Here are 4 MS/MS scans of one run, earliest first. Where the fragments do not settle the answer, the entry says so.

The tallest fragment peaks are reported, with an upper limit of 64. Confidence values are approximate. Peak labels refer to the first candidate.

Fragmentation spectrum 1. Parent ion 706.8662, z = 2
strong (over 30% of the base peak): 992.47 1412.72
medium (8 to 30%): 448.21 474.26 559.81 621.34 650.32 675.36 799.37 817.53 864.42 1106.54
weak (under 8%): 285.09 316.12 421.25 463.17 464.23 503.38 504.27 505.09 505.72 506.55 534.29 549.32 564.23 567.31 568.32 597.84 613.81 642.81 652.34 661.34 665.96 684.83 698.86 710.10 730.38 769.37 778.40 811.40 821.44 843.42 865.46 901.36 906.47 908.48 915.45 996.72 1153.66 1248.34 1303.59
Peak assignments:
  504.27 y_4
  864.42 y_7
  992.47 y_8
  650.32 y_11 2+
  421.25 b_4
  549.32 b_5
Best candidate: LGHLQSSWDTLR, 60%; something else, 40%
Precursor neutral mass: 1411.718 Da

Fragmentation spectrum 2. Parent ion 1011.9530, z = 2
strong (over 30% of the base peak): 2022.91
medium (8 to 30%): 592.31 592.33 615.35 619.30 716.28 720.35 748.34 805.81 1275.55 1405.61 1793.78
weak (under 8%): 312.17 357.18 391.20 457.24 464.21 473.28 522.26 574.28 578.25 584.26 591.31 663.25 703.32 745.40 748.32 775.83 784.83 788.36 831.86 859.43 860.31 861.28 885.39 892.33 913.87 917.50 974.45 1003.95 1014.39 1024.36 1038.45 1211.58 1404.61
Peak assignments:
  473.28 y_4
  615.35 y_6
  859.43 y_8
  974.45 y_9
  1275.55 y_12
  1404.61 y_13
  619.30 b_5
  748.34 b_6
  775.83 y_14-NH3 2+
  831.86 y_15-H2O 2+
  788.36 b_7-NH3
  885.39 b_8-NH3
  591.31 a_5
  720.35 a_6
  357.18 int. ENL
Best candidate: VENLYEGPM[+15.9949]DDEAANAIR, 90%
Mods: oxidation on M9
Calculated mass: 2021.9000 Da
Precursor neutral mass: 2021.891 Da

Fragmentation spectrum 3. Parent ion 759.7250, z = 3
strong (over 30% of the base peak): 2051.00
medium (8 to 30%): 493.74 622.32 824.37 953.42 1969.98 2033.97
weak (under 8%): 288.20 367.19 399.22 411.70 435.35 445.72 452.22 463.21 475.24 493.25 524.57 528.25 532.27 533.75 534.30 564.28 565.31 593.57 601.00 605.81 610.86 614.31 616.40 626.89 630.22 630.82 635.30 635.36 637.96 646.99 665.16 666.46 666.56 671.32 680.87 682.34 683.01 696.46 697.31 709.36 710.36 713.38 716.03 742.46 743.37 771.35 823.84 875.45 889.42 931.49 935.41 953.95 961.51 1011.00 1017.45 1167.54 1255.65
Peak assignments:
  452.22 y_4
  565.31 y_5
  622.32 y_6
  709.36 y_7
  824.37 y_8
  953.42 y_9
  533.75 y_10 2+
  1167.54 y_11
  2051.00 y_19
  889.42 y_9-CH4SO
  935.41 y_9-H2O
  682.34 y_13-H2O 2+
  2033.97 y_19-NH3
Best candidate: IIPDKTNNTLTIEDSGIGM[+15.9949]TK, 90%
Mods: oxidation on M19
Calculated mass: 2276.1570 Da
Precursor neutral mass: 2276.153 Da

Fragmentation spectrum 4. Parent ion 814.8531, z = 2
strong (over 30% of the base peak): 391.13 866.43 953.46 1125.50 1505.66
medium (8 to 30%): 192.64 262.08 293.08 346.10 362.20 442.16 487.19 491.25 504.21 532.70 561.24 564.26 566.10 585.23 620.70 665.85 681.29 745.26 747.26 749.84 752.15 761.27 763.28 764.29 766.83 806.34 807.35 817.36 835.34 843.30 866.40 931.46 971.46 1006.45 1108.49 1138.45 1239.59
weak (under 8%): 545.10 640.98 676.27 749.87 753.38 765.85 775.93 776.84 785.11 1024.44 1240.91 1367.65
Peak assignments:
  362.20 y_4
  491.25 y_5
  866.43 y_8
  953.46 y_9
  1125.50 y_11
  1367.65 y_13
  391.13 b_3
  504.21 b_4
  561.24 b_5
  676.27 b_6
  763.28 b_7
  1138.45 b_10
  1108.49 y_11-NH3
  487.19 b_4-NH3
  806.34 precursor-NH3 2+
Best candidate: NM[+15.9949]EIGDSLFDEAGSK, 99%
Mods: oxidation on M2
Calculated mass: 1627.7036 Da
Precursor neutral mass: 1627.692 Da

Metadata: The protease used was trypsin.